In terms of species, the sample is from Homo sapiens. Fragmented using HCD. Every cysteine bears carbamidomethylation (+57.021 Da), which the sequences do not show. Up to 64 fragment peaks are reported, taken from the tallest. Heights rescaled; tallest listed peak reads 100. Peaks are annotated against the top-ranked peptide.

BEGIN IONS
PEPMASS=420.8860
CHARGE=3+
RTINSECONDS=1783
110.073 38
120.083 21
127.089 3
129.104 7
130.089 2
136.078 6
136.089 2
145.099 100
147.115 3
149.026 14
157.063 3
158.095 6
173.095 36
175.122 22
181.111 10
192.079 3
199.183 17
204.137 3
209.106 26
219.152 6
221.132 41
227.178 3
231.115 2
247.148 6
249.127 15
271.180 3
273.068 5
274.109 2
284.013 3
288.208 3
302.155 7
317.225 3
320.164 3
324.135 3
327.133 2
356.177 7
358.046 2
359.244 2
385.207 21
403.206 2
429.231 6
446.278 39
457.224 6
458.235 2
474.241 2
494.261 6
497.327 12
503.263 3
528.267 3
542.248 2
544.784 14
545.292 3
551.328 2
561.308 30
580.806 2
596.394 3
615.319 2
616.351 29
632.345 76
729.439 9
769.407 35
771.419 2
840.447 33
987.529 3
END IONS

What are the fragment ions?
110.073 [Imm-H]; 120.083 [Imm-F]; 145.099 [a2]; 158.095 [y1-NH3]; 173.095 [b2]; 175.122 [y1]; 181.111 [int(AH-CO)]; 209.106 [int(AH)]; 221.132 [int(TF-CO)]; 231.115 [int(TF-H2O)]; 249.127 [int(TF)]; 271.180 [y2-NH3]; 274.109 [int(ADS)]; 288.208 [y2]; 302.155 [int(ATF-H2O)]; 320.164 [int(ATF)]; 324.135 [int(HAD)]; 356.177 [int(FAH)]; 359.244 [y3]; 385.207 [y7++]; 403.206 [b4-H2O]; 446.278 [y4]; 457.224 [int(TFAH)]; 474.241 [b5-H2O]; 494.261 [y9++]; 544.784 [y10++]; 561.308 [y5]; 615.319 [y6-NH3]; 632.345 [y6]; 769.407 [y7]; 840.447 [y8]

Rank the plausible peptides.
TATFAHADSALR (almost certain)

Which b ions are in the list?
b2.

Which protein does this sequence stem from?
Hairy/enhancer-of-split related with YRPW motif protein 2 (HEY2, Q9UBP5), residues 228 to 239.

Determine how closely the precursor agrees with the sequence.
By calculation the m/z is 420.8826, which means an error of +8.2 ppm.

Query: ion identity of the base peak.
Ion a2 is the peak at m/z 145.099: the first 2 residues (TA), charge 1+, minus CO.